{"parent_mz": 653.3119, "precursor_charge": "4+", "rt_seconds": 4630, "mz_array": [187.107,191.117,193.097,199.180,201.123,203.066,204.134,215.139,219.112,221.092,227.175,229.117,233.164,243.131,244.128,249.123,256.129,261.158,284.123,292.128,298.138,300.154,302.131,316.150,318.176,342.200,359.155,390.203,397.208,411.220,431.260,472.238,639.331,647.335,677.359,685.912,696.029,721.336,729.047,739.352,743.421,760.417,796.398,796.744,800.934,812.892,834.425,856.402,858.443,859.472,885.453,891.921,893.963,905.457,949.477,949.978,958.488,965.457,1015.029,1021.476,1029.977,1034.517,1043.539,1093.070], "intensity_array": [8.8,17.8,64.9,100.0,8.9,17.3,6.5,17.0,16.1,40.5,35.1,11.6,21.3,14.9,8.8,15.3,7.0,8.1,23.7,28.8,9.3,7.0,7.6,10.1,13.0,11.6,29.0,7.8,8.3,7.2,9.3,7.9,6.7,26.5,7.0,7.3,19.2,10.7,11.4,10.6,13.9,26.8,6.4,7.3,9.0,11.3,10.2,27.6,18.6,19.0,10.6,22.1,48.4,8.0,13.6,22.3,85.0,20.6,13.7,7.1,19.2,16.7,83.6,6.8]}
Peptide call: GYAFIEFASFEDAKEALNSCNKR, 99%
Mods: none; Calculated mass: 2609.2220 Da; Matched intensity: 24%; Cleavages seen: 11 of 22; Source protein: Nucleolin (NCL, P19338); Taxon: Homo sapiens
What each peak is: 721.336: y6, 834.425: y7, 905.457: y8, 739.352: y13^2, 812.892: y14^2, 856.402: y15^2, 891.921: y16^2, 965.457: y17^2, 1029.977: y18^2, 221.092: b2, 292.128: b3, 1021.476: y18-NH3^2, 193.097: a2, 390.203: internal-FIE

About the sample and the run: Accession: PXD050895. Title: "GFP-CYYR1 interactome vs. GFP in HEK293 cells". Material from Homo sapiens was analysed. Recorded for this sample: strain: HEK293; material: cell lysate; extract: GFP-Trap affinity pull-down. enzyme=trypsin. Acquired on Q Exactive HF-X with HCD.